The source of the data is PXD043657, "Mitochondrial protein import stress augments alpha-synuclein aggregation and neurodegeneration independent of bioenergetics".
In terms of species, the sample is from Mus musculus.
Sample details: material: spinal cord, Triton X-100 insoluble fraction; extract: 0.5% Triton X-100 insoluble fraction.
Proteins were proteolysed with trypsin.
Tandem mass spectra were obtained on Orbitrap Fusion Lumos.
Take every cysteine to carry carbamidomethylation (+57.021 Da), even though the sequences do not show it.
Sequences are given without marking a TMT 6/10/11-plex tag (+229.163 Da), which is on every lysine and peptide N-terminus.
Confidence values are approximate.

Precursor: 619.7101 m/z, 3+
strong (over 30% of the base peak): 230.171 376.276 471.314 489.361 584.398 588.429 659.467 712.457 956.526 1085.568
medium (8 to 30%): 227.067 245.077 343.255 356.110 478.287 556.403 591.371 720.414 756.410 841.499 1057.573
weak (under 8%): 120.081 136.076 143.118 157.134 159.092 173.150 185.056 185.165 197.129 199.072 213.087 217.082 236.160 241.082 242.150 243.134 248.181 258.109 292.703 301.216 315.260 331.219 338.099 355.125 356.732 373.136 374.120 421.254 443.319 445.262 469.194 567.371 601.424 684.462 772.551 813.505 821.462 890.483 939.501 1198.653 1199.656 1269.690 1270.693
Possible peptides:
1) LQLQEDELAVLK, 0.99
Backbone bonds with an ion: 11 of 11; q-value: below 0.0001; Protein match: Isoform 3 of Echinoderm microtubule-associated protein-like 2 (Eml2, Q7TNG5-3); Precursor neutral mass: 1856.108 Da
Peak identities: 217.08 (internal ED-CO), 227.07 (internal ED-H2O), 230.17 (intact tag), 242.15 (internal QL), 243.13 (internal EL), 245.08 (internal ED), 258.11 (internal QE), 315.26 (a1), 343.26 (b1), 355.13 (internal QED-H2O), 356.11 (internal EDE-H2O), 373.14 (internal QED), 374.12 (internal EDE), 376.28 (y1), 443.32 (a2), 471.31 (b2), 489.36 (y2), 556.40 (a3), 567.37 (b3-NH3), 584.40 (b3), 588.43 (y3), 659.47 (y4), 684.46 (a4), 712.46 (b4), 772.55 (y5), 813.51 (a5), 841.50 (b5), 939.50 (b6-NH3), 956.53 (b6), 1057.57 (a7), 1085.57 (b7), 1198.65 (b8), 1199.66 (b8 isotope), 1269.69 (b9), 1270.69 (b9 isotope)